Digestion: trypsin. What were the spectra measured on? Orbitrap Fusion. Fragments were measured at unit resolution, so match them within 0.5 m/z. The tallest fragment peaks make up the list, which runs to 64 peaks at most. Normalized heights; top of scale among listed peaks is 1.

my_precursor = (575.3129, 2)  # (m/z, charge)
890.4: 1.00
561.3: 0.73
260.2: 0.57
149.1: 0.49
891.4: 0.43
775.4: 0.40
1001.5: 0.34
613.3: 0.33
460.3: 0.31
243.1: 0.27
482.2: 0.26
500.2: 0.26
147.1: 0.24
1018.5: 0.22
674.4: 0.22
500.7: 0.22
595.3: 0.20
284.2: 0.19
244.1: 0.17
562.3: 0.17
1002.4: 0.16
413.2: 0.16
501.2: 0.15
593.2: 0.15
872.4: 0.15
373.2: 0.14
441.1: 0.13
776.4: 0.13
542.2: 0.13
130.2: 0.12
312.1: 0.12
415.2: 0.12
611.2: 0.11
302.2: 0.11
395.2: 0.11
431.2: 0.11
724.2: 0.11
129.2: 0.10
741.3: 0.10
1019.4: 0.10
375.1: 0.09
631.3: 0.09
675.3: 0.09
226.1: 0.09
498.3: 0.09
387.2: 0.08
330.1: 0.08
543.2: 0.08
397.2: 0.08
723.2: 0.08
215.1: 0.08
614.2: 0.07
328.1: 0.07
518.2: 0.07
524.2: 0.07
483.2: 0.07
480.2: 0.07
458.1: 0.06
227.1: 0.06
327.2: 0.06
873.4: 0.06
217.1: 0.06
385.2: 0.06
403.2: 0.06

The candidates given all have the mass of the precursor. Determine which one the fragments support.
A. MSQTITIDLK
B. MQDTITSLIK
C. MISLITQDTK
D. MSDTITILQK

B fits best. The counts of b and y ions that match are 7 for A, 10 for B, 2 for C and 4 for D.

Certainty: 99%
Annotated peaks: 890.4 -> y8 | 561.3 -> y5 | 260.2 -> y2 | 891.4 -> y8 iso1 | 775.4 -> y7 | 460.3 -> y4 | 243.1 -> b2-NH3 or y2-NH3 | 147.1 -> y1 | 1018.5 -> y9 | 674.4 -> y6 | 562.3 -> y5 iso1 | 872.4 -> y8-H2O or b8-H2O | 373.2 -> y3 | 776.4 -> y7 iso1 | 1019.4 -> y9 iso1 | 375.1 -> b3 | 675.3 -> y6 iso1 | 458.1 -> b4-H2O